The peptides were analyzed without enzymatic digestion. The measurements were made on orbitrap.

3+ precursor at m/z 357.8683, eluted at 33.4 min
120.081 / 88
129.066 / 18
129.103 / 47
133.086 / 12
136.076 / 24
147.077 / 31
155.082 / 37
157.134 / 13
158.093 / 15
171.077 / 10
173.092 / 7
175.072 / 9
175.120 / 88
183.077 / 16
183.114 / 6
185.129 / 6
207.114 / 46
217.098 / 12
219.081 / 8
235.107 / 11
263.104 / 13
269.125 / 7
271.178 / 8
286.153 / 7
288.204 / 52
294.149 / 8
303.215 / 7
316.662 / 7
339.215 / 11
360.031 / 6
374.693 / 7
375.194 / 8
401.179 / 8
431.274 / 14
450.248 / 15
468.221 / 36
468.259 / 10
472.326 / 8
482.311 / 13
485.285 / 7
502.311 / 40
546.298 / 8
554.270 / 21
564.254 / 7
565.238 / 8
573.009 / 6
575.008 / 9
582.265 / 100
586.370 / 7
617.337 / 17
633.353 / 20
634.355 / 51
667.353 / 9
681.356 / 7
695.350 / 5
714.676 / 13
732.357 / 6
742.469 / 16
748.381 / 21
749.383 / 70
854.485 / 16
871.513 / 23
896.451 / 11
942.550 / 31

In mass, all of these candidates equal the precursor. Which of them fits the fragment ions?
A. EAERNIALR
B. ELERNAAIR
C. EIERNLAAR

A, which is EAERNIALR.

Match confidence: secure, 99%
Peak assignments: {"b5-H2O": 582.265, "y1": 175.120, "y2": 288.204, "b4-H2O": 468.221, "y8": 942.550, "y7": 871.513, "y6": 742.469, "y7-NH3": 854.485, "b2-H2O": 183.077, "y1-NH3": 158.093, "b4-NH3^2": 235.107, "y2-NH3": 271.178, "y4": 472.326, "a2": 173.092, "y5": 586.370, "b6-H2O": 695.350}